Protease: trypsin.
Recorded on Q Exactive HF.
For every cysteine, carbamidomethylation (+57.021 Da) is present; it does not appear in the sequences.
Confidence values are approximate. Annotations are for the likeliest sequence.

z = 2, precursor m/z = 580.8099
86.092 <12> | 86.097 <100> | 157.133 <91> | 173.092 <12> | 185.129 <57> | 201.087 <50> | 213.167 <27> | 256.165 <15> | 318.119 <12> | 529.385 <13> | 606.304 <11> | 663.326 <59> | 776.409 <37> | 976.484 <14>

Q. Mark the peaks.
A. y5+ (606.304), y6+ (663.326), y7+ (776.409), y9+ (976.484), b2+ (185.129), b3+ (256.165), a2+ (157.133), internal TA (173.092), internal AE (201.087), Imm-L/I (86.097)

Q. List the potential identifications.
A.
1. AIAEIGTAVCR (confident, 99%)